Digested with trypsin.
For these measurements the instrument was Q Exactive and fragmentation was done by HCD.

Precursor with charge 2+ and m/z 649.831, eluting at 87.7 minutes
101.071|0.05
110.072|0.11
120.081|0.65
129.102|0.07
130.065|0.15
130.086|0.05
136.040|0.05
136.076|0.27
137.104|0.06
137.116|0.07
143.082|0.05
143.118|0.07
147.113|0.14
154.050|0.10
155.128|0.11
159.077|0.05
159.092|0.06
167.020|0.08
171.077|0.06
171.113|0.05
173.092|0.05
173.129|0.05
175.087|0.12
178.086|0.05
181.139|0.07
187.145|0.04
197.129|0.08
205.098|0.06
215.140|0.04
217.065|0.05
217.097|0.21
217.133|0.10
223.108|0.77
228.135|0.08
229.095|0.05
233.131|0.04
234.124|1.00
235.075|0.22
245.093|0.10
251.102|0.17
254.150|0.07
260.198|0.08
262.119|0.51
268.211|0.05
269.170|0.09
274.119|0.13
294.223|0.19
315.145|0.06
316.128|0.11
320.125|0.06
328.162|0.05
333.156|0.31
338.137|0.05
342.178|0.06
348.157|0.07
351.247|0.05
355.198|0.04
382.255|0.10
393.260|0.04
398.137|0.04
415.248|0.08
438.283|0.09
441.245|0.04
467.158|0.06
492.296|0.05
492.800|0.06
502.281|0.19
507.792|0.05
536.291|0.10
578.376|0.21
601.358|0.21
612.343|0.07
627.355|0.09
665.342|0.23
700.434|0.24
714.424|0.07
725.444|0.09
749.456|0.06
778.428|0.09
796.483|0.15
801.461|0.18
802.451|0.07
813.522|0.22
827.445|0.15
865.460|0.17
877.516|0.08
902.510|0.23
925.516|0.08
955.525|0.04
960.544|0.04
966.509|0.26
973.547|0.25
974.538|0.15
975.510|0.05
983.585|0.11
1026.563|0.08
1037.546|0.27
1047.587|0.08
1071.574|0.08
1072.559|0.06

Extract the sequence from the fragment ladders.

In neutral form, the 2+ precursor at m/z 649.831 has a mass of 1297.647 Da.

y ladder (C-terminus first), start = water + proton (19.018):
y1 155.128: +136.110 = K(+8.01)
y2 268.211: +113.083 = L/I
y3 415.248: +147.037 = M(+15.99)
y4 502.281: +87.033 = S
y5 665.342: +163.061 = Y
y6 778.428: +113.086 = L/I
y7 865.460: +87.032 = S
y8 966.509: +101.049 = T
y9 1037.546: +71.037 = A
What remains between the final y ion and the whole peptide (MH+)? 261.11 = tentatively F + N, order unknown

b series, reading in from the N-terminus, initial value a proton (1.007):
b2 262.119: +261.112 = tentatively F + N, order unknown
b3 333.156: +71.037 = A

The steps fix {261.112}ATSLYSM[Oxidation]LK[Label:13C(6)15N(2)], where a mass stands for residues that they leave open. I and L are not distinguished.

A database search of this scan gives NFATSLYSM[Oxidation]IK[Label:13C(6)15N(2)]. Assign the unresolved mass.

261.112: NF, 261.111 by calculation
Total: 1297.647 Da calculated, 1297.647 Da from the precursor.

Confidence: 99%
Peak annotations:
imm. F: 120.081
imm. Y: 136.076
y1-H2O: 137.116
y1: 155.128
a2: 234.124
b2-NH3: 245.093
b2: 262.119
y2: 268.211
b3-H2O: 315.145
b3-NH3: 316.128
b3: 333.156
internal SM[Oxidation]I: 348.157
y3-CH4SO: 351.247
internal YSM[Oxidation]: 398.137
y3: 415.248
y4-CH4SO: 438.283
y4: 502.281
y5: 665.342
y6: 778.428
y7-CH4SO: 801.461
y7: 865.460
y8-CH4SO: 902.510
y8: 966.509
y9-CH4SO: 973.547
y9: 1037.546